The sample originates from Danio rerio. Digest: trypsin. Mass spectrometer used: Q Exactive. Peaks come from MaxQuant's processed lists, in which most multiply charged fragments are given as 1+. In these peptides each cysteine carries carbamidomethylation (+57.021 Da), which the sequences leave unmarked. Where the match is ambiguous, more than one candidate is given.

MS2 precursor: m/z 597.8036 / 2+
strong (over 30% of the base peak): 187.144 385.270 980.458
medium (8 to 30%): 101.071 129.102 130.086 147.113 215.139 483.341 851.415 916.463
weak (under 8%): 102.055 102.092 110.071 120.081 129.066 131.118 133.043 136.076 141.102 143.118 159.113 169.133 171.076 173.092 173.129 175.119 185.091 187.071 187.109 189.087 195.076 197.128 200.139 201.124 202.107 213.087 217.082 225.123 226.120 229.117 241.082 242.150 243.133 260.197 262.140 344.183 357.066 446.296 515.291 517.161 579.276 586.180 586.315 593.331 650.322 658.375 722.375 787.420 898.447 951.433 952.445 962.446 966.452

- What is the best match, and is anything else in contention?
  TLEEEM[Oxidation]SVIK
Assignment confidence: 90%

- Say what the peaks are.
  102.055 (immonium E); 129.102 (y1-H2O); 130.086 (y1-NH3); 147.113 (y1); 159.113 (internal-SV-CO); 187.109 (internal-SV); 187.144 (a2); 197.128 (b2-H2O); 215.139 (b2); 225.123 (internal-LE-H2O); 243.133 (internal-LE); 260.197 (y2); 344.183 (b3); 446.296 (y4); 593.331 (y5); 658.375 (y6-CH4SO); 722.375 (y6); 787.420 (y7-CH4SO); 851.415 (y7); 916.463 (y8-CH4SO); 962.446 (y8-H2O); 980.458 (y8)

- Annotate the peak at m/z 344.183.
  The peak at m/z 344.183 comes from b3, that is, the first 3 residues (TLE), charge 1+.

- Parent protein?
  Titin isoform X1 (ttn.2, A0AC58GHF7), residues 9858 to 9867.